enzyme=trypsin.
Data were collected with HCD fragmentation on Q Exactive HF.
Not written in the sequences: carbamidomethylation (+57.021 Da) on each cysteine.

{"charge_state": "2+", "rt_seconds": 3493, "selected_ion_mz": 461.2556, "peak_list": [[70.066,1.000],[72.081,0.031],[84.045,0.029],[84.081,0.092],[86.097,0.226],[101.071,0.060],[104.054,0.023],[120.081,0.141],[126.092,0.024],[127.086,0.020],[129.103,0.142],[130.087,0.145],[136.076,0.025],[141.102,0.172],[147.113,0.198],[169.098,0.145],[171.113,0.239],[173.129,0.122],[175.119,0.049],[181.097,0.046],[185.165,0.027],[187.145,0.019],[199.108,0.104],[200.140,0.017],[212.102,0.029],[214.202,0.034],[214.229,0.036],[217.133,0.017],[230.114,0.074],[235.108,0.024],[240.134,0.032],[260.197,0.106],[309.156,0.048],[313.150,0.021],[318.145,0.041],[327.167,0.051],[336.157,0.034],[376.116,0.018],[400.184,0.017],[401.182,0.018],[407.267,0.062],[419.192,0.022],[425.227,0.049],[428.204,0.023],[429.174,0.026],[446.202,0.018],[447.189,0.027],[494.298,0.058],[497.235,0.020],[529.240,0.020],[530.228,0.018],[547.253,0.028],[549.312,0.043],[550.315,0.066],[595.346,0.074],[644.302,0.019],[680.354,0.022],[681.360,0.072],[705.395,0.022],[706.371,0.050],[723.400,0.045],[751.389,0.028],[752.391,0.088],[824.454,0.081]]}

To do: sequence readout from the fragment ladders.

Precursor record: m/z 461.2556 | charge 2+ | neutral mass 920.497 Da.

y ladder as read from the C-terminus, with water plus a proton (19.018) as the base:
y1 147.113: +128.095 = K
y2 260.197: +113.084 = L/I
y3 407.267: +147.070 = F
y4 494.298: +87.031 = S
y5 595.346: +101.048 = T
y6 723.400: +128.054 = Q
y7 824.454: +101.054 = T
From the last y ion to the intact peptide (MH+): 97.05 = P

b fragments, read from the N-terminus, starting with one proton (1.007):
b2 199.108: +198.101 = tentatively P + T, order unknown
b3 327.167: +128.059 = Q

The peptide comes out as PTQTSFLK, calculated mass 920.497 Da. The ladders do not distinguish L from I.

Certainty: 0.99
Explained peaks:
70.066,P immonium
84.045,Q-17 immonium
84.081,K-17 immonium
86.097,L/I immonium
101.071,Q immonium
120.081,F immonium
129.103,y1-18
130.087,y1-17
147.113,y1
171.113,a2
181.097,b2-18
199.108,b2
212.102,int. TQ-18
230.114,int. TQ
235.108,int. SF
260.197,y2
309.156,b3-18
318.145,int. TSF-18
327.167,b3
336.157,int. TSF
407.267,y3
494.298,y4
497.235,b5-18
595.346,y5
644.302,b6-18
705.395,y6-18
706.371,y6-17
723.400,y6
824.454,y7